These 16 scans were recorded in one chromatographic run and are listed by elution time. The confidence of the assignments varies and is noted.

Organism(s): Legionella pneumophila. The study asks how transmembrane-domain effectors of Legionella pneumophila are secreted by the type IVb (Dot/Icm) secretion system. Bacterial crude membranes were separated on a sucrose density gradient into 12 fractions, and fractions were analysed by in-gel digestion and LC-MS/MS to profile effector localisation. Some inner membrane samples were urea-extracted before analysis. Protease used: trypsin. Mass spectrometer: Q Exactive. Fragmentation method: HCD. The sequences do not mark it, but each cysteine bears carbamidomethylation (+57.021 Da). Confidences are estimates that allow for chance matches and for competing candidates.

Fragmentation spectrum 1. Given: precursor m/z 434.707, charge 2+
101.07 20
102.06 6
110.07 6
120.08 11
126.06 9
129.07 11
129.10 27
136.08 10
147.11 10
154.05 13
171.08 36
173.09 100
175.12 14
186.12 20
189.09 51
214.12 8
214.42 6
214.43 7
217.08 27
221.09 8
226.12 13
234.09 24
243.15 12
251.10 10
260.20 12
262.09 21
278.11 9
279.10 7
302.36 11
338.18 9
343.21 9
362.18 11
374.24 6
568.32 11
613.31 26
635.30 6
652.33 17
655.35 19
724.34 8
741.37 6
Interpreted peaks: none made
Best hit: unknown
Observed mass: 867.399 Da

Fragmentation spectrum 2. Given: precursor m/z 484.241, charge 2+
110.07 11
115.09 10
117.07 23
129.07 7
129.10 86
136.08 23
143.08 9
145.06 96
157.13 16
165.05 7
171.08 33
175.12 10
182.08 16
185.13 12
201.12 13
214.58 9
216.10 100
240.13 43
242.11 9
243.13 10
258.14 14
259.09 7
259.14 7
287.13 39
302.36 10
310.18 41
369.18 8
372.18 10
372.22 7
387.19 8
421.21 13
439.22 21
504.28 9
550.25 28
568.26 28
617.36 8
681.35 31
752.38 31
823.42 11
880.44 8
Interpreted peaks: int(AA-CO) 115.09 | a2 117.07 | int(GA) 129.07 | immonium Y 136.08 | int(AA) 143.08 | b2 145.06 | int(AI-CO) 157.13 | y1 182.08 | int(AI) 185.13 | b3 216.10 | int(EK-H2O) 240.13 | int(IE) 243.13 | int(EK) 258.14 | int(EE) 259.09 | a4 259.14 | b4 287.13 | y2 310.18 | int(EEK-H2O) 369.18 | int(IEE) 372.18 | int(EEK) 387.19 | y3-H2O 421.21 | y3 439.22 | y4-H2O 550.25 | y4 568.26 | y5 681.35 | y6 752.38 | y7 823.42 | y8 880.44
Best hit: SGAAIEEKY
Match probability: 0.99
Elemental formula: C42H66N10O16
Calculated mass: 966.4658 Da
Observed mass: 966.467 Da
Residues whose order the peaks leave open: none

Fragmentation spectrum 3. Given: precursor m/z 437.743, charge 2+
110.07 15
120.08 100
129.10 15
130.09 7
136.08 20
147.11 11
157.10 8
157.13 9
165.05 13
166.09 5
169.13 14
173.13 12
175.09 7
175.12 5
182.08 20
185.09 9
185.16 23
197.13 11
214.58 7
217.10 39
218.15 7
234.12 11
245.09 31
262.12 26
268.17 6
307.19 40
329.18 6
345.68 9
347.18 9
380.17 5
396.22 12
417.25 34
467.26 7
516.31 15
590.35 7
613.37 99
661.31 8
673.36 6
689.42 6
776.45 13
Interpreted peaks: immonium F 120.08 | y1-H2O 129.10 | y1-NH3 130.09 | y1 147.11 | int(PV-CO) 169.13 | int(PV) 197.13 | y2 218.15 | a2 234.12 | b2-NH3 245.09 | b2 262.12 | int(PVA) 268.17 | y6++ 307.19 | y3-NH3 329.18 | int(PVAQ) 396.22 | y4 417.25 | int(PVAQA) 467.26 | y5 516.31 | y6 613.37
Best hit: FNPVAQAK
Match probability: 0.99
Elemental formula: C40H63N11O11
Calculated mass: 873.4709 Da
Observed mass: 873.471 Da
Residues whose order the peaks leave open: F1-N2, A5-Q6

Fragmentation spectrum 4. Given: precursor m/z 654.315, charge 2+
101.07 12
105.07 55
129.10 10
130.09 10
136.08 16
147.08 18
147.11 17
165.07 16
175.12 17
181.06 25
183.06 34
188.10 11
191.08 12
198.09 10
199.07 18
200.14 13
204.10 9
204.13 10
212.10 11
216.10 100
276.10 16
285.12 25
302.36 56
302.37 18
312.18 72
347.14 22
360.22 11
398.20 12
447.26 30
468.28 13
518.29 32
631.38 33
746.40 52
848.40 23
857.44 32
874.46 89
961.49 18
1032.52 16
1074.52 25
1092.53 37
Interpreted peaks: immonium Q 101.07 | y1-H2O 129.10 | y1-NH3 130.09 | y1 147.11 | y2 204.13 | b2-CH4SO 212.10 | b2 276.10 | b3 347.14 | y8 848.40 | y9 961.49 | y10 1032.52
Best hit: M[+15.9949]QALSN[+0.9840]EELAGK
Match probability: 0.60
Observed mass: 1306.615 Da

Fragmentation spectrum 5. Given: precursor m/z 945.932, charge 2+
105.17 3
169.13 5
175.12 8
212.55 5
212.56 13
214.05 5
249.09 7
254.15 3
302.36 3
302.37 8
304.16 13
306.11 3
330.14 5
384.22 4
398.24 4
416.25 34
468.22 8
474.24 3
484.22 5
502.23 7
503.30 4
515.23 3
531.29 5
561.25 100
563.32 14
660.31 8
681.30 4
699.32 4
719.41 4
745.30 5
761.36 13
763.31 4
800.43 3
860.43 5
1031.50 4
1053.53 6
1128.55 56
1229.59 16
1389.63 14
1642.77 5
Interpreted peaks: y1 175.12 | b2 249.09 | int(GPV) 254.15 | y2 304.16 | b3 306.11 | a5 474.24 | b5-H2O 484.22 | b5 502.23 | y4 561.25 | y5 660.31 | b7-CH4SO 699.32 | b7-H2O 745.30 | y6 761.36 | b7 763.31 | y7 860.43 | y9 1031.50 | y10 1128.55 | y11 1229.59 | y12 1389.63 | y15 1642.77
Best hit: TM[+15.9949]GPVCTPGNVTVPCER
Match probability: 0.99
Elemental formula: C76H127N23O27S3
Calculated mass: 1889.8434 Da
Observed mass: 1889.849 Da
Residues whose order the peaks leave open: T1-M2, P4-V5, G9-N10, P14-C15

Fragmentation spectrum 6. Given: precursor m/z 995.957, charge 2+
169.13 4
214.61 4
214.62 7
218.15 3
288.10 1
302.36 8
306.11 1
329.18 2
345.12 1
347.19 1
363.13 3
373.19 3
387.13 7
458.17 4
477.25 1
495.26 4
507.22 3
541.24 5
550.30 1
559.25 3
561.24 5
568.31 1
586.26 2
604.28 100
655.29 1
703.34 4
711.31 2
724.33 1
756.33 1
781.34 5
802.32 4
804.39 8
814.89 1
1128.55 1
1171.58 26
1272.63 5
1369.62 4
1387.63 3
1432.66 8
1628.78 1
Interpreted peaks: y2 218.15 | b3-H2O 288.10 | b3 306.11 | y3-H2O 329.18 | b4-H2O 345.12 | y3 347.19 | b4 363.13 | int(PCE) 387.13 | int(PCEA) 458.17 | b6-CH4SO 495.26 | y4 507.22 | b6-H2O 541.24 | b6 559.25 | int(PGNVTV) 568.31 | y5-H2O 586.26 | y5 604.28 | b7-CH4SO 655.29 | y6 703.34 | b8-CH4SO 756.33 | b8-H2O 802.32 | y7 804.39 | y15++ 814.89 | y11 1171.58 | y12 1272.63 | b14-H2O 1369.62 | b14 1387.63 | y13 1432.66 | y15 1628.78
Best hit: GTM[+15.9949]GPVCTPGNVTVPCEAK
Match probability: 0.99
Elemental formula: C81H135N23O29S3
Calculated mass: 1989.8958 Da
Observed mass: 1989.899 Da
Residues whose order the peaks leave open: G1-M3, P5-V6, P9-V12, A18-K19

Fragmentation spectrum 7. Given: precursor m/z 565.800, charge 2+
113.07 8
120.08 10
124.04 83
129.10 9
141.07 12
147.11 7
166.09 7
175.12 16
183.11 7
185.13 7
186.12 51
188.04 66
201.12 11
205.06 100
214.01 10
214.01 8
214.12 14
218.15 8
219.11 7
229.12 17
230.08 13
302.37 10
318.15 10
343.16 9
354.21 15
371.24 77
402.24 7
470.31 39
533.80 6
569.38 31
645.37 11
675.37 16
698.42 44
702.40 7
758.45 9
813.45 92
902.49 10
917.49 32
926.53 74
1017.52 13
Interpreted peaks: b2-CH4SO 141.07 | y1 175.12 | int(ID-CO) 201.12 | b2 205.06 | int(ID) 229.12 | b3 318.15 | y3-NH3 354.21 | y3 371.24 | y4 470.31 | parent-CH4SO++ 533.80 | y5 569.38 | y6 698.42 | y7 813.45 | y8 926.53
Best hit: GM[+15.9949]IDEVVPVR
Match probability: 0.99
Elemental formula: C48H83N13O16S
Calculated mass: 1129.5801 Da
Observed mass: 1129.585 Da
Residues whose order the peaks leave open: G1-M2, P8-V9

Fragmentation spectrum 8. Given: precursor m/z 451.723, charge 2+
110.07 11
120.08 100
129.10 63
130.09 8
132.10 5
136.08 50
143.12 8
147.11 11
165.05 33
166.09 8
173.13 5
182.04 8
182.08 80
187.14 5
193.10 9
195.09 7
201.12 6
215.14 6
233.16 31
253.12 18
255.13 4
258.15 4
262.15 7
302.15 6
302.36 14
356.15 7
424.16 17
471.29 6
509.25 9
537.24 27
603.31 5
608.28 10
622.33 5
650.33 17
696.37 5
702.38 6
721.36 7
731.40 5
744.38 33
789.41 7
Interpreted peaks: immonium H 110.07 | immonium Y 136.08 | y1 182.08 | b2 195.09 | y2 253.12 | b4 424.16 | a5 509.25 | b5 537.24 | a6 622.33 | b6 650.33 | b7 721.36
Best hit: GHNDILAY
Match probability: 0.99
Elemental formula: C40H59N11O13
Calculated mass: 901.4294 Da
Observed mass: 901.431 Da
Residues whose order the peaks leave open: G1-H2, N3-D4

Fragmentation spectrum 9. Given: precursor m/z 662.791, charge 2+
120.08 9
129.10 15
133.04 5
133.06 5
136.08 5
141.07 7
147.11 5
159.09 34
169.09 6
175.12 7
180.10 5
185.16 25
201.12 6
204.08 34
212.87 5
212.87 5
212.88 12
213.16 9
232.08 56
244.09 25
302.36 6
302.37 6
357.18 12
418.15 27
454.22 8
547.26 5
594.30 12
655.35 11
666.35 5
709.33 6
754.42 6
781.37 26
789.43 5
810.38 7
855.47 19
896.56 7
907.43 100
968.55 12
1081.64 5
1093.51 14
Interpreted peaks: immonium F 120.08 | a1 133.04 | immonium W 159.09 | y1 175.12 | a2 204.08 | b2 232.08 | int(DQ) 244.09 | b3 418.15 | y8++ 454.22 | y9++ 547.26 | y5 594.30 | y6 709.33 | y7 810.38 | y8 907.43 | y9 1093.51
Best hit: CAWPTDQFGSR
Match probability: 0.99
Elemental formula: C57H81N17O18S
Calculated mass: 1323.5666 Da
Observed mass: 1323.567 Da
Residues whose order the peaks leave open: C1-A2, Q7-S10

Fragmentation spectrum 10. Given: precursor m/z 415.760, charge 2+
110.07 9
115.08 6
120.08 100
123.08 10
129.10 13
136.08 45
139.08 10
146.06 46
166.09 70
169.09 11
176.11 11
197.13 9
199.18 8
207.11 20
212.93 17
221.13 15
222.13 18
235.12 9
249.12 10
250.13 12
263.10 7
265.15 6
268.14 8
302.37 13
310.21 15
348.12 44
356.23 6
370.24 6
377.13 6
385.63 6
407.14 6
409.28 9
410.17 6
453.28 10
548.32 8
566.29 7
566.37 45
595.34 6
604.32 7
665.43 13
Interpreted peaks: immonium F 120.08 | y1 166.09 | y2 265.15 | int(PVL) 310.21 | int(PVLV) 409.28 | b5 453.28 | b6 566.37 | b7 665.43
Best hit: AGKPVLVF
Match probability: 0.45
Observed mass: 829.505 Da

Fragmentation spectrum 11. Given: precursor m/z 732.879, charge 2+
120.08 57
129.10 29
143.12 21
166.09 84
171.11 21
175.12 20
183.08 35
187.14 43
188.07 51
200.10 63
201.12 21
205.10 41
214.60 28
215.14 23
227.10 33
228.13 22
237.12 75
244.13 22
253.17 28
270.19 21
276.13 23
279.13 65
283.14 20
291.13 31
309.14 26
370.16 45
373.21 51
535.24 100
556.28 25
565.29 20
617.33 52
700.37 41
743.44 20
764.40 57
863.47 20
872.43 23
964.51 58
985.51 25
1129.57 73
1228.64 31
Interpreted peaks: immonium F 120.08 | y1 166.09 | int(GVA) 228.13 | y2 237.12 | int(SGV) 244.13 | b2-NH3 253.17 | b2 270.19 | int(ATIS) 373.21 | b11-H2O++ 556.28 | b11++ 565.29 | b8 872.43 | b9 985.51 | b11 1129.57 | b12 1228.64
Best hit: IRPGM[+15.9949]EATISGVAF
Match probability: 0.85
Elemental formula: C64H105N17O20S
Calculated mass: 1463.7443 Da
Observed mass: 1463.743 Da
Residues whose order the peaks leave open: I1-R2, P3-T8, S10-G11

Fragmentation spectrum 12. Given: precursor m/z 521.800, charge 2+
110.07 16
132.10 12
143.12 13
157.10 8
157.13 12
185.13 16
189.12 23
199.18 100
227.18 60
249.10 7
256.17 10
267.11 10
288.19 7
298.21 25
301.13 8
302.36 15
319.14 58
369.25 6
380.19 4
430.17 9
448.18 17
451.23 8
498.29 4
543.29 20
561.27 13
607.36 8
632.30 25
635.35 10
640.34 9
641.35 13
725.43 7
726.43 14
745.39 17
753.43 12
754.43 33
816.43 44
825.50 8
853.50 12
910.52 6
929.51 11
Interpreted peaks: immonium H 110.07 | int(LA-CO) 157.13 | int(LA) 185.13 | a2 199.18 | b2 227.18 | int(EH-H2O) 249.10 | int(ALA) 256.17 | int(EH) 267.11 | b3 298.21 | y2-H2O 301.13 | y2 319.14 | int(LALA) 369.25 | int(IEH) 380.19 | y3-H2O 430.17 | y3 448.18 | int(AIEH) 451.23 | y4 561.27 | y5 632.30 | y6 745.39 | y7 816.43 | y8 929.51
Best hit: ILALAIEHY
Match probability: 0.99
Elemental formula: C50H79N11O13
Calculated mass: 1041.5859 Da
Observed mass: 1041.585 Da
Residues whose order the peaks leave open: H8-Y9

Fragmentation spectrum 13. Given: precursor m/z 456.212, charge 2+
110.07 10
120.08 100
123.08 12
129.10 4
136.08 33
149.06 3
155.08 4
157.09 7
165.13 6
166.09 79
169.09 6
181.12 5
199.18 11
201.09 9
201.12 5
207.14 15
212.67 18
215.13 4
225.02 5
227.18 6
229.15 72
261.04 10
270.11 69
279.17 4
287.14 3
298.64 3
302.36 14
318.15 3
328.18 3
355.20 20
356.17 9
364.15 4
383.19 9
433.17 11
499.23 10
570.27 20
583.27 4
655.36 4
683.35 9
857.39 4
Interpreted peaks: immonium F 120.08 | immonium Y 136.08 | y1 166.09 | b2 201.09 | int(PGD) 270.11 | y2 279.17 | int(YPG) 318.15 | b3 364.15 | int(PGDI) 383.19 | int(YPGD) 433.17
Best hit: EAYPGDIF
Match probability: 0.90
Elemental formula: C43H58N8O14
Calculated mass: 910.4072 Da
Observed mass: 910.409 Da
Residues whose order the peaks leave open: E1-A2, P4-D6

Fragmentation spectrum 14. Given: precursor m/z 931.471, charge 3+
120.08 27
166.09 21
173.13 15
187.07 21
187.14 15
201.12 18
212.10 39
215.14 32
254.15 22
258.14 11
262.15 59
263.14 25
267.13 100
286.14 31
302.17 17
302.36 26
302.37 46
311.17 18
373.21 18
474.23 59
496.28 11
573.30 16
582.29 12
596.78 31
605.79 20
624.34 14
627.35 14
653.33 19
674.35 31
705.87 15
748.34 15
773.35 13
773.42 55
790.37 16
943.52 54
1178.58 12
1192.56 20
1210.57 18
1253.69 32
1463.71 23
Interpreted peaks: immonium F 120.08 | y2 262.15 | int(PNV) 311.17 | y4 474.23 | y5 573.30 | y12++ 627.35 | y6 674.35 | int(PFCTIE) 748.34 | b8-NH3 773.35 | y7 773.42 | b8 790.37 | y9 943.52 | y12 1253.69
Best hit: AGIEAANYPFCTIEPNVGIVTVPDSR via the M+2 peak
Match probability: 0.90
Elemental formula: C123H192N32O40S
Calculated mass: 2789.3694 Da
Observed mass: 2791.391 Da (M+2 peak)
Residues whose order the peaks leave open: A1-Y8, P9-E14, P15-V17, G18-I19, P23-D24, S25-R26

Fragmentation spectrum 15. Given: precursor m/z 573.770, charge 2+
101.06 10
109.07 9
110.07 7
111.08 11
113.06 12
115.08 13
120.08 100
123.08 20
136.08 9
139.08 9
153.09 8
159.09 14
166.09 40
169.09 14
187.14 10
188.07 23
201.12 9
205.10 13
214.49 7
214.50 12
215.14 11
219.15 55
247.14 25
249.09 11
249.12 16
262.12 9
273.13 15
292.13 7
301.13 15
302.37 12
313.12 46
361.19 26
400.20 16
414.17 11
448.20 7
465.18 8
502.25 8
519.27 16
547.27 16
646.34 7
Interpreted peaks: immonium F 120.08 | immonium W 159.09 | y1 166.09 | a2 219.15 | b2 247.14 | int(TM[+15.9949]) 249.09 | y2-CH4SO 249.12 | int(FN) 262.12 | int(NW-CO) 273.13 | int(NW) 301.13 | y2 313.12 | b3 361.19 | int(NWV) 400.20 | y3 414.17 | int(FNW) 448.20 | a4 519.27 | b4 547.27 | b5 646.34
Best hit: VFNWVSTM[+15.9949]F
Match probability: 0.99
Elemental formula: C55H75N11O14S
Calculated mass: 1145.5216 Da
Observed mass: 1145.525 Da
Residues whose order the peaks leave open: V1-F2

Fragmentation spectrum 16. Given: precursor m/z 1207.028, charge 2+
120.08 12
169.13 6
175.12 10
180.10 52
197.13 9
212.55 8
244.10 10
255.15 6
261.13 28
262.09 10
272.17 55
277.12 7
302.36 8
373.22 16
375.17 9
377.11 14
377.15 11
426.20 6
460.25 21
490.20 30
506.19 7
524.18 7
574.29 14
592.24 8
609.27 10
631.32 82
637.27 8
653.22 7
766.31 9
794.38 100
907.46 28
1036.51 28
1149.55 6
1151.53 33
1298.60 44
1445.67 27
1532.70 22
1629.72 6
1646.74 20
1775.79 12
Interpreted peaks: immonium F 120.08 | y1 175.12 | b2-CH4SO 197.13 | y2-NH3 255.15 | b2 261.13 | int(M[+15.9949]N) 262.09 | y2 272.17 | int(FE) 277.12 | y3 373.22 | b3 375.17 | int(M[+15.9949]ND) 377.11 | int(NDF) 377.15 | b4-CH4SO 426.20 | y4 460.25 | b4 490.20 | int(NDFE) 506.19 | int(M[+15.9949]NDF) 524.18 | y5 574.29 | a5 609.27 | y6 631.32 | b5 637.27 | b6 766.31 | y7 794.38 | y8 907.46 | y9 1036.51 | y10 1151.53 | y11 1298.60 | y12 1445.67 | y13 1532.70 | y14-NH3 1629.72 | y14 1646.74 | y15 1775.79
Best hit: LM[+15.9949]NDFENSFFDEIYGNSTPR via the M+1 peak
Match probability: 0.99
Elemental formula: C106H150N26O37S
Calculated mass: 2411.0376 Da
Observed mass: 2412.041 Da (M+1 peak)
Residues whose order the peaks leave open: L1-M2